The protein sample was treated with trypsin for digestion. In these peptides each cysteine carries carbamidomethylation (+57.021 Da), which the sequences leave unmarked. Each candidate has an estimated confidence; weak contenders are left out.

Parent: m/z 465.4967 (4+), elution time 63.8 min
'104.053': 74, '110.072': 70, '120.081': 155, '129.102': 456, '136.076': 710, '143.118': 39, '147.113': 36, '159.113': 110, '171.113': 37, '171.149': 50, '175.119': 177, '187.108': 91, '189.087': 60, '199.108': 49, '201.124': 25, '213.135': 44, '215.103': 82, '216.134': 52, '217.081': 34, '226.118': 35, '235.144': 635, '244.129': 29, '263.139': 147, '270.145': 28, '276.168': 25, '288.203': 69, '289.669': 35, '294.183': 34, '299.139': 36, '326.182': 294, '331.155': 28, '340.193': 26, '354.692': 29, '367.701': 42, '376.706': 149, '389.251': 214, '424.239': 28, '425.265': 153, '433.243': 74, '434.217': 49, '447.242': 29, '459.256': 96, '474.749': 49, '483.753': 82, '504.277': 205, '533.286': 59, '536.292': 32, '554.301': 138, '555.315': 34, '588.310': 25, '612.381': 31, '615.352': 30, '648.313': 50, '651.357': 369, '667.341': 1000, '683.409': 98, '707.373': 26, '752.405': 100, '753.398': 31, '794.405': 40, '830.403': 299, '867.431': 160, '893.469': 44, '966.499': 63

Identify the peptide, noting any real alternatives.
SKDKFTSVVDTPEHLR [99%]

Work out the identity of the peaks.
immonium H (110.072), immonium F (120.081), y1+ (175.119), b2-NH3+ (199.108), y3++ (213.135), b2+ (216.134), y2+ (288.203), y5++ (326.182), y6-H2O++ (367.701), y6++ (376.706), y3+ (425.265), y7++ (434.217), b8++ (447.242), b4+ (459.256), y8-H2O++ (474.749), y8++ (483.753), y9++ (533.286), y4-H2O+ (536.292), y4+ (554.301), b5-H2O+ (588.310), y5+ (651.357), b6+ (707.373), y6+ (752.405), b7+ (794.405), y7+ (867.431), b8+ (893.469), y8+ (966.499)

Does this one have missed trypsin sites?
n = 2; after K2 and K4.

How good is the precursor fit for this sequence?
theoretical_mz=465.4969; error=-0.4 ppm.

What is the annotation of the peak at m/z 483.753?
You are looking at y8++ at m/z 483.753, which corresponds to the last 8 residues (VDTPEHLR), charge 2+.